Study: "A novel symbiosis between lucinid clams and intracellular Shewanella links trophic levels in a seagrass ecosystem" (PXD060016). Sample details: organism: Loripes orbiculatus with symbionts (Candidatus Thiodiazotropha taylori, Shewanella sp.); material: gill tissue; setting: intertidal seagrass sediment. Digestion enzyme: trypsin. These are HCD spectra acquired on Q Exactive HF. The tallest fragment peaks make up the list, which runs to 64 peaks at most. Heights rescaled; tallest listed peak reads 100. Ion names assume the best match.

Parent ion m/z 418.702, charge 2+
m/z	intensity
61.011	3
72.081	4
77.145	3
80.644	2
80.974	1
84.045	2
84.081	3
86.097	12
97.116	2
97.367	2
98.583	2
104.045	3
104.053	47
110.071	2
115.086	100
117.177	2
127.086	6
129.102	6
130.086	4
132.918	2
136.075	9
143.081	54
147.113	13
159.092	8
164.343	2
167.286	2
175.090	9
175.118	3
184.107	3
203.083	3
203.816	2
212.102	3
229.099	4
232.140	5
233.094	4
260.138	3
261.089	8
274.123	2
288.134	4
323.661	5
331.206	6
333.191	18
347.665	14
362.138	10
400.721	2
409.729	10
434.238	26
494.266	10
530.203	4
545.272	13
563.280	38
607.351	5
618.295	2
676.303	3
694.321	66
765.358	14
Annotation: 147.11 y1, 333.19 y2, 434.24 y3, 563.28 y4, 694.32 y5, 347.67 y5++, 765.36 y6, 143.08 b2, 274.12 b3, 129.10 y1-H2O, 130.09 y1-NH3, 545.27 y4-H2O, 115.09 a2, 175.09 int. AM-CO, 203.08 int. AM, 233.09 int. ME-CO, 260.14 int. TW-CO, 261.09 int. ME, 288.13 int. TW, 362.14 int. MET, 84.05 immonium E-H2O, 84.08 immonium K-NH3, 104.05 immonium M, 159.09 immonium W
Candidate: AAMETWK 99%
Molecular formula: C37H57N9O11S
Backbone bonds with an ion: 6 of 6
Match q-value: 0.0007
Precursor neutral mass: 835.389 Da
Stretches of unproven order: none